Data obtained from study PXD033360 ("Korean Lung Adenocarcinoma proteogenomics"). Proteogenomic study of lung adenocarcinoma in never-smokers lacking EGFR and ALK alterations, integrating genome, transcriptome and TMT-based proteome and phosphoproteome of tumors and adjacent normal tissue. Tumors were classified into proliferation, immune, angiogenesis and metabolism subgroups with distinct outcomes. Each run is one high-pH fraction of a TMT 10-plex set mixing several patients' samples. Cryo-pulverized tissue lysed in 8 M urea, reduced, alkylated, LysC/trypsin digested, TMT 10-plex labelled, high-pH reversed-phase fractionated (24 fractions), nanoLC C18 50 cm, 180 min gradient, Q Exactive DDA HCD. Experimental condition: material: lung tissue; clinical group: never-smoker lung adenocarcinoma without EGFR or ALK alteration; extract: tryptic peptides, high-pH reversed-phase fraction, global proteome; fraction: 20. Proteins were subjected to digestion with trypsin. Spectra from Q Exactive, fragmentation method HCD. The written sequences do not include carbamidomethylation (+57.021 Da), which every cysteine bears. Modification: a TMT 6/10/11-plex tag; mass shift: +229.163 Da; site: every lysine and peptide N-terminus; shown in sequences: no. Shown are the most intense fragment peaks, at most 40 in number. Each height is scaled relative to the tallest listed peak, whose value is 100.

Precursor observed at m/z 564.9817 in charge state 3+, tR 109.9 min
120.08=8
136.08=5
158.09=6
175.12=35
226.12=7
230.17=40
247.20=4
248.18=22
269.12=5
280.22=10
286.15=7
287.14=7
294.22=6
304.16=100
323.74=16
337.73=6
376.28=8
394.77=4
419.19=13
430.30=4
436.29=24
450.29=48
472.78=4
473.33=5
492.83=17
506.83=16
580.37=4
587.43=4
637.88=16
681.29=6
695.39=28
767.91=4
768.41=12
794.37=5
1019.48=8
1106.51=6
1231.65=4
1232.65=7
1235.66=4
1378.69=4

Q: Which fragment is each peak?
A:
175.12	y_1+ +R
304.16	y_2+ +E
419.19	y_3+ +D
681.29	y_5+ +FD
794.37	y_6+ +I
1019.48	y_8+ +PQ
1106.51	y_9+ +S
587.43	b_1+ +K
294.22	b_1++
337.73	b_2++ +S
450.29	b_4++ +PQ
506.83	b_5++ +I
580.37	b_6++ +F
637.88	b_7++ +D
695.39	b_8++ +D
158.09	y_1-NH3+
286.15	y_2-H2O+
287.14	y_2-NH3+
226.12	internal PQ
120.08	imm. F
230.17	tag ion

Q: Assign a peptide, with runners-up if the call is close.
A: KSPQIFDDER
Certainty: very strong, 99%
Close rivals: none in contention

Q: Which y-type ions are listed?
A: y1, y2, y3, y5, y6, y8 and y9.

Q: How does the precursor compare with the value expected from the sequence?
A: Compared with the calculated m/z (564.9822), the error amounts to -0.9 ppm.

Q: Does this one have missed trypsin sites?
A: No cut occurred after K1, so the count is 1.